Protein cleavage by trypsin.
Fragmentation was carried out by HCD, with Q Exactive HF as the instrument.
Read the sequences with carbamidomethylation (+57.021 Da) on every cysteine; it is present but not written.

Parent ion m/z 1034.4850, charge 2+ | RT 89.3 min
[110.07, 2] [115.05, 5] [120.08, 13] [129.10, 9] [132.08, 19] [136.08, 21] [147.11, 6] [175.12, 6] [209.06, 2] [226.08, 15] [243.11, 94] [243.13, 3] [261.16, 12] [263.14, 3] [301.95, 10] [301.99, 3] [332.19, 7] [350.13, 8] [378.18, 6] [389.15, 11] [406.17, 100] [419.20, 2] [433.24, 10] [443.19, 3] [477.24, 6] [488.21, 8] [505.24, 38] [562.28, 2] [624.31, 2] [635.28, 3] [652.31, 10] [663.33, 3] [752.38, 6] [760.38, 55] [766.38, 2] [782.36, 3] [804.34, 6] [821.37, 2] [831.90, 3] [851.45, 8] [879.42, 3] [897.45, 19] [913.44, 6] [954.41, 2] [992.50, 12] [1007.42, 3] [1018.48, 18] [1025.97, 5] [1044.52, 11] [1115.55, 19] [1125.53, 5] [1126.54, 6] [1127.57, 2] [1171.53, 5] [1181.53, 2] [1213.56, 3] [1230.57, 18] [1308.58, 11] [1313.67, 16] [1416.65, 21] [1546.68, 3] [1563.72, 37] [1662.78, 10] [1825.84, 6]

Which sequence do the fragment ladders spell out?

A neutral mass of 2066.955 Da follows from the precursor at m/z 1034.4850 with charge 2+.

The y ions, taken from the C-terminus, build up from water plus a proton (19.018):
y1 147.11: +128.09 = K
y2 261.16: +114.05 = N
y3 332.19: +71.03 = A
y4 433.24: +101.05 = T
y5 562.28: +129.04 = E
y6 663.33: +101.05 = T
y7 760.38: +97.05 = P
y8 897.45: +137.07 = H
y9 1044.52: +147.07 = F
y10 1115.55: +71.03 = A
y11 1230.57: +115.02 = D
y12 1416.65: +186.08 = W
y13 1563.72: +147.07 = F
y14 1662.78: +99.06 = V
y15 1825.84: +163.06 = Y
From the end of the y ladder to the whole peptide (MH+): 242.12 = a gap that may be E + L/I, or K + N (this step gives no order)

The b series goes from the N-terminus, and its starting value is a proton (1.007):
b2 243.11: +242.10 = a gap that may be N + Q (this step gives no order)
b3 406.17: +163.06 = Y
b4 505.24: +99.07 = V
b5 652.31: +147.07 = F
b? 1171.53: +519.22 = a gap that this step does not resolve
b? 1308.58: +137.05 = H

Sequence with mass gaps: [242.10]YVFWDAFHPTETANK.

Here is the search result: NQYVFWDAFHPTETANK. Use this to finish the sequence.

The gap of 242.10 is NQ, calculated 242.102.
Calculated mass 2066.949 Da; observed 2066.955 Da.

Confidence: very high, 99%
Fragment assignments: 147.11 = y1; 261.16 = y2; 332.19 = y3; 433.24 = y4; 562.28 = y5; 663.33 = y6; 760.38 = y7; 897.45 = y8; 1044.52 = y9; 1115.55 = y10; 1230.57 = y11; 1416.65 = y12; 1563.72 = y13; 782.36 = y13^2; 1662.78 = y14; 831.90 = y14^2; 1825.84 = y15; 913.44 = y15^2; 243.11 = b2; 406.17 = b3; 505.24 = b4; 652.31 = b5; 1171.53 = b9; 1308.58 = b10; 129.10 = y1-18; 879.42 = y8-18; 1213.56 = y11-17; 1546.68 = y13-17; 226.08 = b2-17; 389.15 = b3-17; 488.21 = b4-17; 635.28 = b5-17; 821.37 = b6-17; 1007.42 = b8-17; 378.18 = a3; 477.24 = a4; 624.31 = a5; 1025.97 = precursor-17^2; 263.14 = int(YV); 110.07 = imm(H); 120.08 = imm(F); 136.08 = imm(Y)